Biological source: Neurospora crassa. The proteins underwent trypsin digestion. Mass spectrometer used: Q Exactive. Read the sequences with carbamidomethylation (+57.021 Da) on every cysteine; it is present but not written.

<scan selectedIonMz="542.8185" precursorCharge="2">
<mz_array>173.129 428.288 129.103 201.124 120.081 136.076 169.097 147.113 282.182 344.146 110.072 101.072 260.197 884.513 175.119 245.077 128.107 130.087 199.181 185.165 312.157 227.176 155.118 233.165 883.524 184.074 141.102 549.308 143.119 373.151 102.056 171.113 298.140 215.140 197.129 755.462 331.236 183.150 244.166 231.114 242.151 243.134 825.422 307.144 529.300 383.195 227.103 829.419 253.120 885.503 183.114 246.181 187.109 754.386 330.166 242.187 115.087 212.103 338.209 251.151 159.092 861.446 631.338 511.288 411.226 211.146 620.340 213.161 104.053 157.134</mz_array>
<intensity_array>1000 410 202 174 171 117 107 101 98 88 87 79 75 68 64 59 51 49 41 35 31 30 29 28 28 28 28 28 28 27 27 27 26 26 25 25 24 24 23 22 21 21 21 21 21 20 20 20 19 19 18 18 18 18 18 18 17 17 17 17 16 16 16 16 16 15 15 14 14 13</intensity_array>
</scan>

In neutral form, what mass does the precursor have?
Neutral mass = 2 × (m/z − 1.00728) = 1083.622 Da.

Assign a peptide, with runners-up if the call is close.
TVEDVIPALK
Confidence in the match: near certain
Next best: none close

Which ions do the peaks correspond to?
Imm-E at 102.056 | y1-H2O at 129.103 | y1-NH3 at 130.087 | internal-PA-CO at 141.102 | y1 at 147.113 | internal-PA at 169.097 | a2 at 173.129 | b2-H2O at 183.114 | internal-IP-CO at 183.150 | internal-VI-CO at 185.165 | b2 at 201.124 | internal-IP at 211.146 | internal-VI at 213.161 | y2-H2O at 242.187 | internal-ED at 245.077 | y2 at 260.197 | internal-IPA at 282.182 | b3-H2O at 312.157 | b3 at 330.166 | y3 at 331.236 | internal-VED at 344.146 | y4 at 428.288 | b7 at 754.386 | y7 at 755.462 | b8 at 825.422 | y8 at 884.513